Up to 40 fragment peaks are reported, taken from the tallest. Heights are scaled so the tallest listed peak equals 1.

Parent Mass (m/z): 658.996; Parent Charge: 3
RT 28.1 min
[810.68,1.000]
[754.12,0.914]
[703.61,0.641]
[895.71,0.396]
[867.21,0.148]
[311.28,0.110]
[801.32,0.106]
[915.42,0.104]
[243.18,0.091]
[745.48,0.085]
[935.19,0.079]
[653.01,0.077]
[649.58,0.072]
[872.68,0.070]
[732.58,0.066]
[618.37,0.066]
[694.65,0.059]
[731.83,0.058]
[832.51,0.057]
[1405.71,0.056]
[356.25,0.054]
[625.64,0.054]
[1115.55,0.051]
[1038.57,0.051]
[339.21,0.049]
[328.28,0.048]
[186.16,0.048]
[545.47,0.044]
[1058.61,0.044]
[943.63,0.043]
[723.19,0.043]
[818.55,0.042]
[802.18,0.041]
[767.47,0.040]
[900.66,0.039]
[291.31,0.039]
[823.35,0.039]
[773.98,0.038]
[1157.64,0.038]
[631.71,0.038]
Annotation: y3 +SGK (291.31), y10 (1038.57), y13 +PNR (1405.71), y13(2+) (703.61), y14(2+) +T (754.12), y15(2+) +I (810.68), y16(2+) +L (867.21), y17(2+) +G (895.71), b3 +ANG (243.18), b4 +L (356.25), b18(2+) (915.42), y15-18(2+) (801.32), y18-18(2+) (943.63), b4-17 (339.21), a4 (328.28), parent-18(3+) (653.01)
Best hit: ANGLITPNRPMSMEATSGK
Probability: 0.99
Not ruled out: none found
Mods: none
Chemical formula: C81H139N25O28S2
Backbone bonds with an ion: 8 of 18
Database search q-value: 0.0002

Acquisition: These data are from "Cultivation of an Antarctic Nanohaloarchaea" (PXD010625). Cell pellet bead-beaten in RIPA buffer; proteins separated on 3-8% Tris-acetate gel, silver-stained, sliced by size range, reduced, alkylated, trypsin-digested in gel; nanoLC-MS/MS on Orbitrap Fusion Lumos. Sample details: run type: fraction series; organism: Candidatus Nanohaloarchaeum antarcticus with Halorubrum lacusprofundi (enrichment co-culture); material: cells (whole cell protein extract); extract: SDS-PAGE gel slice, in-gel trypsin digest; fraction: gel slice 52-95 kDa. Proteolytic enzyme: trypsin. The peptides were measured on Orbitrap Fusion Lumos. Fragment masses are of low resolution, good to about 0.5 m/z.